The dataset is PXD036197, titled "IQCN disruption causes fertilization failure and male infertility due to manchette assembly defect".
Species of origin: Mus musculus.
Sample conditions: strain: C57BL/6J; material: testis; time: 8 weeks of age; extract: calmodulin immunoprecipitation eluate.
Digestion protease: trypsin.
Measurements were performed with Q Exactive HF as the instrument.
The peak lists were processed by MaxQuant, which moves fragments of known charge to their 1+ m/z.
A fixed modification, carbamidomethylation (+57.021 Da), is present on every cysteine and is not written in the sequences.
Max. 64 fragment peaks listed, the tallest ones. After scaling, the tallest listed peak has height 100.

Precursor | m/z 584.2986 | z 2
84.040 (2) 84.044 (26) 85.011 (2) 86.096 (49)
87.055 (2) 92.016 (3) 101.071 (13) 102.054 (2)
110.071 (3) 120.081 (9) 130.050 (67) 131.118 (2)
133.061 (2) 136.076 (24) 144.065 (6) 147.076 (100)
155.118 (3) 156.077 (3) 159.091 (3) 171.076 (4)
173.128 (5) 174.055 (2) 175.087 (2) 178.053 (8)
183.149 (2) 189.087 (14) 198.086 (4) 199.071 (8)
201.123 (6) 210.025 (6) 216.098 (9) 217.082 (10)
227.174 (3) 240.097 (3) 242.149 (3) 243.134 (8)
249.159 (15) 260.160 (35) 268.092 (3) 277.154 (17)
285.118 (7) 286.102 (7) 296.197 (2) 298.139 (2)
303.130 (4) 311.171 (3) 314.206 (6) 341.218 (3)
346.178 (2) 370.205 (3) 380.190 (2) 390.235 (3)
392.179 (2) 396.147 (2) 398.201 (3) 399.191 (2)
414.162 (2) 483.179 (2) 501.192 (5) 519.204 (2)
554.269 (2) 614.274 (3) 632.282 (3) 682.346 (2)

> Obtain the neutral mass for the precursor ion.
Applying (m/z − 1.00728) × 2 yields 1166.583 Da.

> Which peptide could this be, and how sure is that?
DTSQSILYLQ
Probability correct: 99%
Lower-ranked matches: none

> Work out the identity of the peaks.
84.04 is immonium Q-NH3, 86.10 is immonium L/I, 101.07 is immonium Q, 130.05 is y1-NH3, 136.08 is immonium Y, 147.08 is y1, 173.13 is int(SI-CO), 189.09 is a2, 198.09 is int(SQ-H2O), 199.07 is b2-H2O, 201.12 is int(SI), 216.10 is int(SQ), 217.08 is b2, 227.17 is int(IL), 242.15 is y2-H2O, 243.13 is y2-NH3, 249.16 is int(LY-CO), 260.16 is y2, 277.15 is int(LY), 285.12 is int(SQS-H2O), 286.10 is b3-H2O, 296.20 is int(SIL-H2O), 303.13 is int(SQS), 314.21 is int(SIL), 390.24 is int(ILY), 414.16 is b4-H2O, 501.19 is b5-H2O, 519.20 is b5, 614.27 is b6-H2O, 632.28 is b6

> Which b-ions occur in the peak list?
b2, b5 and b6.

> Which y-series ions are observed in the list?
y1 and y2.

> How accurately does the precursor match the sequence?
Referenced to the computed m/z of 584.2982, the error is +0.6 ppm.

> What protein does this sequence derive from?
Ig heavy chain V regions TEPC 15/S107/HPCM1/HPCM2/HPCM3 (P01787), residues 75 to 84; the same sequence is also encoded elsewhere (other genes: 9).